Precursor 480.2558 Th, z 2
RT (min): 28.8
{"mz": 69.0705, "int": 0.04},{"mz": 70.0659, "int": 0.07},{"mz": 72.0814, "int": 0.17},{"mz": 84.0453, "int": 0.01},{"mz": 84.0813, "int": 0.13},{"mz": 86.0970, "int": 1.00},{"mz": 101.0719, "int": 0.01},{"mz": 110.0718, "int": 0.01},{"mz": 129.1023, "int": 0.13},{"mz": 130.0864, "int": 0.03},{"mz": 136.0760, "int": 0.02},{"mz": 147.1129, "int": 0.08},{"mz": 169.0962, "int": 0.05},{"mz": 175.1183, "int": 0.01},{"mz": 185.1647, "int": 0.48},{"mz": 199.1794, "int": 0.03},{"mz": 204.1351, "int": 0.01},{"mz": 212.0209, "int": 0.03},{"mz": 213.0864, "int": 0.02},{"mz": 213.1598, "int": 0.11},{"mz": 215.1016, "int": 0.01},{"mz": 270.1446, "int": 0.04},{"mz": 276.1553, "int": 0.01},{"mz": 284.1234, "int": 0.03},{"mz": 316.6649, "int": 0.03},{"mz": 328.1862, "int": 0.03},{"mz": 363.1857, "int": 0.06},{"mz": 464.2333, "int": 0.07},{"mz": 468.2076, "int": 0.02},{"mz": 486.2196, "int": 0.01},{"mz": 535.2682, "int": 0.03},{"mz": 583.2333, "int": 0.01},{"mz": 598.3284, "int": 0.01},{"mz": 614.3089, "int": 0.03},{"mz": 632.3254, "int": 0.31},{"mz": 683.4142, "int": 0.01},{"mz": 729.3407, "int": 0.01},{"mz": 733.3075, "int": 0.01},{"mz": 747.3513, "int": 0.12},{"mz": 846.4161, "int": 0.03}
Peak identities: y1 +K 147.1129, y2 +E 276.1553, y3 +S 363.1857, y4 +T 464.2333, y5 +A 535.2682, y6 +P 632.3254, y6++ 316.6649, y7 +D 747.3513, y8 +V 846.4161, b2 +IV 213.1598, b3 +D 328.1862, y1-H2O 129.1023, y1-NH3 130.0864, y6-H2O 614.3089, y7-H2O 729.3407, a2 185.1647, PA internal 169.0962, DP internal 213.0864, VD internal 215.1016, PAT internal 270.1446, DPA internal 284.1234, PATSE internal 486.2196, immonium P 70.0659, immonium V 72.0814, immonium E-H2O 84.0453, immonium K-NH3 84.0813, immonium L/I 86.0970
Proposed sequence: IVDPATSEK
Match confidence: almost certain, 99%
Chemical formula: C41H70N10O16
Monoisotopic mass: 958.4971 Da
Intensity explained: 93%
Bond coverage: 8 of 8
Precursor neutral mass: 958.497 Da
Specificity: one end was not made by the enzyme

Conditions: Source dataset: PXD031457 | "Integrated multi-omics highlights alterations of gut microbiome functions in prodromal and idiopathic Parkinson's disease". Recorded for this sample: organism: human gut metagenome; material: feces. The sample was digested using trypsin. Acquisition was done on Q Exactive HF.